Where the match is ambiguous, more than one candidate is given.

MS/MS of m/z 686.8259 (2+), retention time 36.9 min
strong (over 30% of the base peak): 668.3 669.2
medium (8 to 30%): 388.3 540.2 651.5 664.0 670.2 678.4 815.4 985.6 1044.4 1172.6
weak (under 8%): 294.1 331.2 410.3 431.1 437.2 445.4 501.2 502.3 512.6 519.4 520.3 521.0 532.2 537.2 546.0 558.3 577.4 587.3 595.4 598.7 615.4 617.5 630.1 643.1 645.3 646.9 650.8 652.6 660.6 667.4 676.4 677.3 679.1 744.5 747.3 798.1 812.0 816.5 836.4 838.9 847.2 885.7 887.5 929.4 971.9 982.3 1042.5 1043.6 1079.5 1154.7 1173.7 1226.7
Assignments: {"y4": 537.2, "y5": 668.3, "y6": 815.4, "y8": 1043.6, "y9": 1172.6, "b4": 445.4, "b5": 558.3, "b7": 836.4, "b9": 1079.5, "b10": 1226.7, "y4-H2O": 519.4, "y4-NH3": 520.3, "b5-H2O": 540.2, "y6 isotope": 816.5, "y9 isotope": 1173.7}
Proposed peptide: SIEDLFMDQFK 99%
Mods: none; Calculated mass: 1371.6381 Da; Mass error: -0.6 ppm; Intensity explained: 30%; Neutral mass: 1371.637 Da

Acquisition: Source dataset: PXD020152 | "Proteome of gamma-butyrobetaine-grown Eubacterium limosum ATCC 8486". This one is from Eubacterium limosum. Sample conditions: strain: ATCC 8486; genome: CP019962.1; material: cells; treatment: gamma-butyrobetaine as growth substrate; dose: 50 mM; medium: defined anaerobic low salt medium. Protein cleavage by trypsin. Acquisition instrument: Orbitrap Fusion. Fragment masses are of low resolution, good to about 0.5 m/z.